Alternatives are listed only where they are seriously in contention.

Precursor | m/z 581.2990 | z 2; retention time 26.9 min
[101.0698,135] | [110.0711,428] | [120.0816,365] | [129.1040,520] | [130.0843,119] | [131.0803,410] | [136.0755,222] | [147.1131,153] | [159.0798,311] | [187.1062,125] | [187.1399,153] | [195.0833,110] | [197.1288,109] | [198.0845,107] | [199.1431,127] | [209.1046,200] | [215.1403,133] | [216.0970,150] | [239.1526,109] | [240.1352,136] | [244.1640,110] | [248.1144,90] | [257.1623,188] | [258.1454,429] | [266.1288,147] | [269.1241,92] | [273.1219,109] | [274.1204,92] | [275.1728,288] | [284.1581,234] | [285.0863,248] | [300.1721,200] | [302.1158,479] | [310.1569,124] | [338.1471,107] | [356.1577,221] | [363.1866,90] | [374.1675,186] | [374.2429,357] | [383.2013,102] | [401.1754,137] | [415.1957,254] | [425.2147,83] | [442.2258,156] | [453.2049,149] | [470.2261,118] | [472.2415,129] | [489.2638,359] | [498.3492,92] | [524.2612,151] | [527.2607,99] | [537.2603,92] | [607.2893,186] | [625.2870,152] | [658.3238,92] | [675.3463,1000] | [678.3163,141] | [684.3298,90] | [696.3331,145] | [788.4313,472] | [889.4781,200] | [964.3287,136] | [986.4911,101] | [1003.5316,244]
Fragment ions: 147.1131 is y1 +K | 275.1728 is y2 +Q | 374.2429 is y3 +V | 489.2638 is y4 +D | 675.3463 is y5 +W | 788.4313 is y6 +L | 889.4781 is y7 +T | 1003.5316 is y8 +N | 273.1219 is b3 +SAN | 374.1675 is b4 +T | 129.1040 is y1-H2O | 130.0843 is y1-NH3 | 257.1623 is y2-H2O | 258.1454 is y2-NH3 | 472.2415 is y4-NH3 | 658.3238 is y5-NH3 | 986.4911 is y8-NH3 | 356.1577 is b4-H2O | 470.2261 is b5-NH3 | 131.0803 is a2 | 415.1957 is int LWD | 101.0698 is immonium Q
Interpretation: SANTLWDVQK
Est. probability: 0.99
Mods: none
Precursor error: +0.7 ppm
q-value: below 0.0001
Protein match: L-lactate dehydrogenase (LDHC, G1TIS1)
Position in protein: 319-328
Observed mass: 1160.583 Da
Order not fixed by the main ion series: S1-A2

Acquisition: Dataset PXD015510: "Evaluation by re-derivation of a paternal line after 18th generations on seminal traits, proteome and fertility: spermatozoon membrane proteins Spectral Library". This sample is of Oryctolagus cuniculus cuniculus origin. The study asks whether 18 generations of selection for daily growth in a paternal rabbit line changed seminal traits, seminal plasma and sperm proteome, and fertility, comparing two groups re-derived from vitrified embryos. This dataset is the spectral library for spermatozoon membrane proteins, built from a pool of all membrane samples. Sample details: strain: paternal line R; material: spermatozoa. The enzyme used for digestion was trypsin. Instrument | TripleTOF 5600.